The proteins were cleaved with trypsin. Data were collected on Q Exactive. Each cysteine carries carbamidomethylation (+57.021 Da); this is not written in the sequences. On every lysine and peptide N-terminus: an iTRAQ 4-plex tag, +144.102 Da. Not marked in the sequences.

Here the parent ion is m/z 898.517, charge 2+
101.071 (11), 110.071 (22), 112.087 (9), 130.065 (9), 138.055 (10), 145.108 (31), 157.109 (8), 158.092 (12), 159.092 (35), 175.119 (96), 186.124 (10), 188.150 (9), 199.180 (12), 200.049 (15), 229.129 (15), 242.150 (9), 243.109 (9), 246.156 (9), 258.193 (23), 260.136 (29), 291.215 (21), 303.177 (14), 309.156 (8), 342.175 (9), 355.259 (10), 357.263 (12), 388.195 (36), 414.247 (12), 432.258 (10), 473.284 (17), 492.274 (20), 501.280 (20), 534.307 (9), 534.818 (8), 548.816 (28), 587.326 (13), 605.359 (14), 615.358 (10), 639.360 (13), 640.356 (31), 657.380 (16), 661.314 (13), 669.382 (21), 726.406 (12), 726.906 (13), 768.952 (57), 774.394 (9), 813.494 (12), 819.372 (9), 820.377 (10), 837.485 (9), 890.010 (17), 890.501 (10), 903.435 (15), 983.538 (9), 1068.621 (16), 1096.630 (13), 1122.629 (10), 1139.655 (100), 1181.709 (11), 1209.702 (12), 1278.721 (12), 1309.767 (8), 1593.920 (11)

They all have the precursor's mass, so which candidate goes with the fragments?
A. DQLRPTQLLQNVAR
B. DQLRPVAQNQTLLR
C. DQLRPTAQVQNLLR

Answer: A

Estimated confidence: high
Fragment annotation:
175.119 y1 +R
246.156 y2 +A
587.326 y5 +QNV
813.494 y7 +LL
1139.655 y10 +PTQ
768.952 y13++ +QLR
260.136 b1 +D
388.195 b2 +Q
501.280 b3 +L
657.380 b4 +R
983.538 b7 +PTQ
492.274 b7++
1096.630 b8 +L
548.816 b8++
1209.702 b9 +L
605.359 b9++
669.382 b10++ +Q
726.406 b11++ +N
157.109 y1-H2O
158.092 y1-NH3
229.129 y2-NH3
1122.629 y10-NH3
1278.721 y11-NH3
640.356 b4-NH3
473.284 a3
1068.621 a8
1181.709 a9
890.010 parent-NH3++
242.150 internal QL
243.109 internal QN
342.175 internal QNV
101.071 Q immonium
112.087 R-NH3 immonium
145.108 cleaved tag
726.906 b11++ 13C